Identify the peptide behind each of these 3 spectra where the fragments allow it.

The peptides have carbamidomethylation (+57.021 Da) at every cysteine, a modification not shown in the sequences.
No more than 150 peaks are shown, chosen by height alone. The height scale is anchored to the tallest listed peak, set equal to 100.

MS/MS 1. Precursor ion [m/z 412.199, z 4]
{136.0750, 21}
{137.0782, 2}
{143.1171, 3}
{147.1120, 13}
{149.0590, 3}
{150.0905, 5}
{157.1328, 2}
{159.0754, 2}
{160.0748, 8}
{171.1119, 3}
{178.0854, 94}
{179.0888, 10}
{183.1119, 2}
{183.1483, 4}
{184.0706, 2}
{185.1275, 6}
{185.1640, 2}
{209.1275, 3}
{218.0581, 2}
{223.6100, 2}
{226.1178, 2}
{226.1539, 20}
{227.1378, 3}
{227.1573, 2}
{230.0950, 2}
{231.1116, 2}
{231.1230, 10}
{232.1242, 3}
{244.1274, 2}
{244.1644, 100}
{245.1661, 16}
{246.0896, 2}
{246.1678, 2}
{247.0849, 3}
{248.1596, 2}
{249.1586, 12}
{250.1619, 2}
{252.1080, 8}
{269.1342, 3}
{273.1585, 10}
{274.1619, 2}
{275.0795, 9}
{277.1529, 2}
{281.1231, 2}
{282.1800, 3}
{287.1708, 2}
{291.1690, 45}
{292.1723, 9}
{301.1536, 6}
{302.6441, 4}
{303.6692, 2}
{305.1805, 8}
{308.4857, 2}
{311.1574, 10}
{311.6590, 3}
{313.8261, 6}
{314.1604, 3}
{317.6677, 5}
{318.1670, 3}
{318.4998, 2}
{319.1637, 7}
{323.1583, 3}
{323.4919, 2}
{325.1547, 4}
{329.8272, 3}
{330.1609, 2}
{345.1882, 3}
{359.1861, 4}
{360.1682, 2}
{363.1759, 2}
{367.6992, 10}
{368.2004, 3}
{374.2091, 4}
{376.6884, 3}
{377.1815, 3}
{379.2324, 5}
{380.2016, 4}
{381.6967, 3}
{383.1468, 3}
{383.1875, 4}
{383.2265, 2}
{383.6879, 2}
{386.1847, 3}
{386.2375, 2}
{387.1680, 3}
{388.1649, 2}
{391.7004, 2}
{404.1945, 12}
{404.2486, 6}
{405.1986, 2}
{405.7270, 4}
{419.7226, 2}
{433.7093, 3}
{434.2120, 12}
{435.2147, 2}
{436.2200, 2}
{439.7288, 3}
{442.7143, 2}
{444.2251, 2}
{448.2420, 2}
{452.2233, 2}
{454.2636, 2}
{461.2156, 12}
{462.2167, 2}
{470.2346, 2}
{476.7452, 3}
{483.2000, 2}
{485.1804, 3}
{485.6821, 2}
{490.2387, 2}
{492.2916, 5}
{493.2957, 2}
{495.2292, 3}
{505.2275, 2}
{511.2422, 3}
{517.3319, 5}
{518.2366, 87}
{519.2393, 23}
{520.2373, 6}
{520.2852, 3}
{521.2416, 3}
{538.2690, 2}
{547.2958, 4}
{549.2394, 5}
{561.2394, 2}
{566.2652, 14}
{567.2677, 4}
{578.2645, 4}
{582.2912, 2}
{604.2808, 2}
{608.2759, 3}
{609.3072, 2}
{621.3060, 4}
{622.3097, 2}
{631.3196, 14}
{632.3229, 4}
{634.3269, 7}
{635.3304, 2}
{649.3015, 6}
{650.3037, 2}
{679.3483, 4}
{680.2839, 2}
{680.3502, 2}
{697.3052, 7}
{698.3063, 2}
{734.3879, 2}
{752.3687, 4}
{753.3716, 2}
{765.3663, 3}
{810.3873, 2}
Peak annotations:
imm. Y: 136.08
imm. Y iso1: 137.08
internal LG-CO: 143.12
y1: 147.11
internal IA-CO: 157.13
internal LG: 171.11
a1: 178.09
a1 iso1: 179.09
internal IA: 185.13
internal GC: 218.06
y2-H2O: 226.15
y2-NH3: 227.14
y2-H2O iso1: 227.16
y4^2: 231.11
internal DK: 244.13
y2: 244.16
y2 iso1: 245.17
internal NM: 246.09
y2 iso2: 246.17
internal HN: 252.11
internal GGC: 275.08
a2: 291.17
a2 iso1: 292.17
b2-H2O: 301.15
b2: 319.16
b6-H2O^2: 376.69
b6-NH3^2: 377.18
internal KHN: 380.20
internal HNM: 383.15
y3-H2O: 386.18
y3-NH3: 387.17
internal LGGC: 388.16
y3: 404.19
y3 iso1: 405.20
b7-H2O^2: 433.71
b7^2: 442.71
internal ADKH: 452.22
y4: 461.22
y4 iso1: 462.22
internal DKHN: 495.23
b4: 505.23
internal KHNM: 511.24
y5: 518.24
y5 iso1: 519.24
y6: 631.32
y6 iso1: 632.32
b6-H2O: 752.37
b6-H2O iso1: 753.37
Putative peptide: (ac)-YIADKHNMLGGCPK
How sure: 0.85
Other candidates: none

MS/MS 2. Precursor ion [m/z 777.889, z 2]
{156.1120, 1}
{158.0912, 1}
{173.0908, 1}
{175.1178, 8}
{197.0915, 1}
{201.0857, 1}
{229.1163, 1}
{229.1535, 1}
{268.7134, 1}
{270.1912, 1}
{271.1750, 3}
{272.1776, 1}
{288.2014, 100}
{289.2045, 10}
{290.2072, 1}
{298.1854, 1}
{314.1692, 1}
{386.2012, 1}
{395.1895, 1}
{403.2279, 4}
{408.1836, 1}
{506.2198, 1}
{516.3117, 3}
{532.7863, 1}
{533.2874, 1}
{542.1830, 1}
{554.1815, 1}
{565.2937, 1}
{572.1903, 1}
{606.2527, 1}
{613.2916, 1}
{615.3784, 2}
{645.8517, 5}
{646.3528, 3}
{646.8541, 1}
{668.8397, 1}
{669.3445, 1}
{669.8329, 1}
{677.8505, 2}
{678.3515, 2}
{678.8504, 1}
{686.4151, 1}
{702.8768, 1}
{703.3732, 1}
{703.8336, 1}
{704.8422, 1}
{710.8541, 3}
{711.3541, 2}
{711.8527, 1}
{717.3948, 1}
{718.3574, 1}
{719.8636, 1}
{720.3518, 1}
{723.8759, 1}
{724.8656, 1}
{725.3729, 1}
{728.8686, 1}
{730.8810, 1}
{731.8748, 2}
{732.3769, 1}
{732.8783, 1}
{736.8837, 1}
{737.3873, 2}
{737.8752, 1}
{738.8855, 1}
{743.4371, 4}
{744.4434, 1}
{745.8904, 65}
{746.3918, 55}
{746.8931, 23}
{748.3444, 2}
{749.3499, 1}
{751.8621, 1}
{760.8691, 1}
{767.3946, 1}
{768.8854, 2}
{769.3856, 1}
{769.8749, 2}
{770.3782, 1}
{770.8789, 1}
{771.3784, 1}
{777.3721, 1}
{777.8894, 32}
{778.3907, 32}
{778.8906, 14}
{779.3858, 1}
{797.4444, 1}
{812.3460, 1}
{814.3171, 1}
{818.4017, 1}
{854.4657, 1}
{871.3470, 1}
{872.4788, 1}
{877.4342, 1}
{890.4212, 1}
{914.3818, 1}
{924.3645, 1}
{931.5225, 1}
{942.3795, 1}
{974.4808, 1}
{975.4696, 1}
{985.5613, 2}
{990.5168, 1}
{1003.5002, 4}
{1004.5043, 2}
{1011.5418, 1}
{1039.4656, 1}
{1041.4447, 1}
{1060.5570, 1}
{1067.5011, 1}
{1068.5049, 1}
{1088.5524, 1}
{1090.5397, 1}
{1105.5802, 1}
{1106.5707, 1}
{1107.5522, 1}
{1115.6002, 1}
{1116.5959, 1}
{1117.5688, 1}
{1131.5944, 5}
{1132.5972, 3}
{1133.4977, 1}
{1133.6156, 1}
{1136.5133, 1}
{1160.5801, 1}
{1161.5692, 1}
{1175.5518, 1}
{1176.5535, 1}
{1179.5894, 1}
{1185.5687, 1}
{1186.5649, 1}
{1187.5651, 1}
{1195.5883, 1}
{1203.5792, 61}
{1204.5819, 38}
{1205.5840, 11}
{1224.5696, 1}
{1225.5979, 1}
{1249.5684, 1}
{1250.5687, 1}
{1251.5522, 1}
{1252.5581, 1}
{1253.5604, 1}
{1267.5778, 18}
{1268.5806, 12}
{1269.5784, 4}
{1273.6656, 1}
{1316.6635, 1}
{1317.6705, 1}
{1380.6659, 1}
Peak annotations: none made
Putative peptide: unidentified

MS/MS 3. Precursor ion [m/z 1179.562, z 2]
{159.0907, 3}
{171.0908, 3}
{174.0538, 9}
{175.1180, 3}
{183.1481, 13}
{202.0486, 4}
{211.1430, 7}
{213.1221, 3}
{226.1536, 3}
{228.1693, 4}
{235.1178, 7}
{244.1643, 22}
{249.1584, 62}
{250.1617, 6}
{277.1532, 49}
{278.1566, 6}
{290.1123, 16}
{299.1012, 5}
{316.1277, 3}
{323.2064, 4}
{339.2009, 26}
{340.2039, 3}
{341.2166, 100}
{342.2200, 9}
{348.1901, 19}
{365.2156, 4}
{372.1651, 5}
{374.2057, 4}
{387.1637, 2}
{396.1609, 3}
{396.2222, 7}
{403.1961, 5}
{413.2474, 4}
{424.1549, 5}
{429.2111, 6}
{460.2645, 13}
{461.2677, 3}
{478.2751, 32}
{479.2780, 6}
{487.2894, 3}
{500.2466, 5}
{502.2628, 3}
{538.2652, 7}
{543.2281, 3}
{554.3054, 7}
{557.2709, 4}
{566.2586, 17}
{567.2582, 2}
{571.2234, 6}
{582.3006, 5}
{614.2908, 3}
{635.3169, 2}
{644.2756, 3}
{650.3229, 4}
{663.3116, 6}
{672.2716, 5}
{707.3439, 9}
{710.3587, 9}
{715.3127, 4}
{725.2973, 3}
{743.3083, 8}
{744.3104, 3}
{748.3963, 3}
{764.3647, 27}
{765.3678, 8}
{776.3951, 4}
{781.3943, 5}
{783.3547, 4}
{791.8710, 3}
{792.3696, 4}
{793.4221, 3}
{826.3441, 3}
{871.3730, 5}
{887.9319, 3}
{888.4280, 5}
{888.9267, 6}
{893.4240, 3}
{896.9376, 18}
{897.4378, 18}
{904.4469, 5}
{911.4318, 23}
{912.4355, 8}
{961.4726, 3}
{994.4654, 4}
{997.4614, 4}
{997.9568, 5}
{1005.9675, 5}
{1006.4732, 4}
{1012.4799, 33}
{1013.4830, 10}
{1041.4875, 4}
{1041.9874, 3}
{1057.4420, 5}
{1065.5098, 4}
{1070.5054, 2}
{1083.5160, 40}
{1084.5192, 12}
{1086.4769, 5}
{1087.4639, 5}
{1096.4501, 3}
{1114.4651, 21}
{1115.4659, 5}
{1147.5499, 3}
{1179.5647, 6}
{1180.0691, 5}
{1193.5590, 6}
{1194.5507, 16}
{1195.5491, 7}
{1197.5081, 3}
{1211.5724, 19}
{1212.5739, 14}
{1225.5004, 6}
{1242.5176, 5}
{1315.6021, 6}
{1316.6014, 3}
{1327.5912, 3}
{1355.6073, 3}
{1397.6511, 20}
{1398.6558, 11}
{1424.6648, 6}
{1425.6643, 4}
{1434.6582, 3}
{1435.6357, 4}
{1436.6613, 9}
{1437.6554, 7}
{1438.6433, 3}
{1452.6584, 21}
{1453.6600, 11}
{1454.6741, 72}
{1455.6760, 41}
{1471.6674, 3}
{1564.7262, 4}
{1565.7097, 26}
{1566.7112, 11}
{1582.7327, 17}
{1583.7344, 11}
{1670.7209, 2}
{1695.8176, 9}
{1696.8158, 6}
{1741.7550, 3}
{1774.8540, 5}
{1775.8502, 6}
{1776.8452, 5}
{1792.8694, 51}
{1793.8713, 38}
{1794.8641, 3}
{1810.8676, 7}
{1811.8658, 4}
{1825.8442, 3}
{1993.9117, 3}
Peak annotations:
imm. W: 159.09
internal PL-CO: 183.15
internal PL: 211.14
y2-H2O: 226.15
internal HP: 235.12
y2: 244.16
a2: 249.16
a2 iso1: 250.16
b2: 277.15
b2 iso1: 278.16
internal AW(diox): 290.11
internal W(diox)P: 316.13
y3-H2O: 323.21
internal PLQ: 339.20
internal PLQ iso1: 340.20
y3: 341.22
y3 iso1: 342.22
b3: 348.19
internal QGW: 372.17
internal AW(diox)P: 387.16
internal PLQG: 396.22
internal IAW(diox): 403.20
internal W(diox)PL: 429.21
y4-H2O: 460.26
y4-H2O iso1: 461.27
y4: 478.28
y4 iso1: 479.28
internal IAW(diox)P: 500.25
a4: 538.27
internal W(diox)PLQ: 557.27
b4: 566.26
b4 iso1: 567.26
internal PLQGW: 582.30
a5: 635.32
y6: 650.32
b5: 663.31
y7: 707.34
internal PLQGWQ: 710.36
a6: 748.40
y8: 764.36
y8 iso1: 765.37
b6: 776.40
y15-NH3^2: 783.35
y15^2: 791.87
y15^2 iso1: 792.37
y17-H2O^2: 887.93
y17-NH3^2: 888.43
y17-NH3^2 iso1: 888.93
y9-H2O: 893.42
y17^2: 896.94
y17^2 iso1: 897.44
b7: 904.45
y9: 911.43
y9 iso1: 912.44
b8: 961.47
y10-H2O: 994.47
y18-NH3^2: 997.46
y18-NH3^2 iso1: 997.96
y18^2: 1005.97
y18^2 iso1: 1006.47
y10: 1012.48
y10 iso1: 1013.48
y19^2: 1041.49
y19^2 iso1: 1041.99
y11-H2O: 1065.51
y11: 1083.52
y11 iso1: 1084.52
b9: 1147.55
prec^2: 1179.56
prec^2 iso1: 1180.07
y12-H2O: 1193.56
y12-NH3: 1194.55
y12-NH3 iso1: 1195.55
y12: 1211.57
y12 iso1: 1212.57
y13: 1397.65
y13 iso1: 1398.66
y14-H2O: 1436.66
y14-H2O iso1: 1437.66
y14: 1454.67
y14 iso1: 1455.68
y15-H2O: 1564.73
y15-NH3: 1565.71
y15-NH3 iso1: 1566.71
y15: 1582.73
y15 iso1: 1583.73
y16: 1695.82
y16 iso1: 1696.82
y17-H2O: 1774.85
y17-H2O iso1: 1775.85
y17-H2O iso2: 1776.85
y17: 1792.87
y17 iso1: 1793.87
y17 iso2: 1794.86
y18-NH3: 1993.91
Putative peptide: YIAW(diox)PLQGWQATFGGGDHPPK
How sure: 0.90
Other candidates: none

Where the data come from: The sample material stems from Mus musculus. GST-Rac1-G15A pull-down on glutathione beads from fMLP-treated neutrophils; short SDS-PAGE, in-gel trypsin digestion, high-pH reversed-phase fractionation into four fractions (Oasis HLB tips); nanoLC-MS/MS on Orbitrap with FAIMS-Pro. Sample details: material: neutrophils; treatment: fMLP; bait GST-Rac1-G15A; extract: GST-Rac1-G15A pull-down, high-pH reversed-phase fractions. Protease for the digest: trypsin. The instrument was Orbitrap Fusion Lumos, and the fragmentation method was HCD.